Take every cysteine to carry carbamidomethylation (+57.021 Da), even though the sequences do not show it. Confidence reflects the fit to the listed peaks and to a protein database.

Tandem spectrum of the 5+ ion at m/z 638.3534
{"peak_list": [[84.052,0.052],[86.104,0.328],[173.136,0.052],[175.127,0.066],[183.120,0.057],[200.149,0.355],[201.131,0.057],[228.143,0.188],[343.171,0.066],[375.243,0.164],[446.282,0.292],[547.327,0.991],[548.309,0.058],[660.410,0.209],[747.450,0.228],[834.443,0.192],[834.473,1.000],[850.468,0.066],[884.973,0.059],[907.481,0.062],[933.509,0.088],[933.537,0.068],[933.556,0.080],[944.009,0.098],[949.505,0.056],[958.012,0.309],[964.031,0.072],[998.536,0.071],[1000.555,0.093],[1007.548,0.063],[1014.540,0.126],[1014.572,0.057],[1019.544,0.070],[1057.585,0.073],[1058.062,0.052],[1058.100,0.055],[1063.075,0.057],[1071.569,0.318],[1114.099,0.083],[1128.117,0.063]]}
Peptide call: NLDIERPTYTNLNRLISQIVSSITASLR
Confidence: very likely, 90%
Modifications: none; Calculated mass: 3186.7361 Da; Intensity explained: 56%; Cleavages seen: 11 of 27; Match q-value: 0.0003; Neutral mass: 3186.731 Da; Stretches of unproven order: N1-L15, S26-R28
Fragment ions: 375.243 y3, 446.282 y4, 547.327 y5, 660.410 y6, 747.450 y7, 834.473 y8, 907.481 b15++, 933.537 y9, 964.031 b16++, 998.536 b17-H2O++, 1007.548 b17++, 1063.075 b18-NH3++, 1071.569 b18++, 1128.117 b19++

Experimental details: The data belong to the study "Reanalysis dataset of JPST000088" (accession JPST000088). The biological material was derived from Homo sapiens. Enzyme used for proteolysis: trypsin. Measured on TripleTOF 5600.